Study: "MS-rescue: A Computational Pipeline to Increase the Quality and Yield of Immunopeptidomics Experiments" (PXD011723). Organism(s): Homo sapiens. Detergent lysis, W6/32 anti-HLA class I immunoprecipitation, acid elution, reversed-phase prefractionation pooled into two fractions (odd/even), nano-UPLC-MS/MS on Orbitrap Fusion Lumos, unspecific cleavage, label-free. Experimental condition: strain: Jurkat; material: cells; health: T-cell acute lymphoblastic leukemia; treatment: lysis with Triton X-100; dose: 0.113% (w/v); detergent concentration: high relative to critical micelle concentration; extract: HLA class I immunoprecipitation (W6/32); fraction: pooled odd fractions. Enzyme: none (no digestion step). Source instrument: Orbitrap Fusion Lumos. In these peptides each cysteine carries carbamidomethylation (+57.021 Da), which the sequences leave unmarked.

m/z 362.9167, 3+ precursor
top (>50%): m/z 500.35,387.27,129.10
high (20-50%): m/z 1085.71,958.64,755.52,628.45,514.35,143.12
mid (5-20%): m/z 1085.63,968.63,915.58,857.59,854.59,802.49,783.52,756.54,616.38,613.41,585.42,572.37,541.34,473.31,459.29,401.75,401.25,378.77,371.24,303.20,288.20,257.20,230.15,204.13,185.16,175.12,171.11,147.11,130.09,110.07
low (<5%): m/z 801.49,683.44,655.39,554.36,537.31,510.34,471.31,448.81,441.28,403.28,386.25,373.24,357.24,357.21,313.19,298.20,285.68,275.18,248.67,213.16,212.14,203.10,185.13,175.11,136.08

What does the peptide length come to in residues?
It has 9 residues.

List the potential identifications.
KTTKKIVLR
Est. probability: 0.99

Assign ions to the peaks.
175.11 (int TT-28), 175.12 (y1), 185.16 (int IV-28), 203.10 (int TT), 212.14 (b2-18), 213.16 (int IV), 230.15 (b2), 257.20 (int KK), 285.68 (b5-17(2+)), 288.20 (y2), 303.20 (a3), 313.19 (b3-18), 357.24 (prec-17(3+)), 378.77 (y6(2+)), 387.27 (y3), 441.28 (b4-18), 459.29 (b4), 471.31 (y8-17(2+)), 500.35 (y4), 628.45 (y5), 683.44 (b6-17), 756.54 (y6), 857.59 (y7), 958.64 (y8)
Looks chimeric with: RTKKVGIVGK, 3+, precursor 362.58. Ions: 147.11 (y1), 204.13 (y2), 386.25 (b3), 473.31 (y5), 514.35 (b4), 572.37 (y6), 613.41 (b5), 783.52 (b7)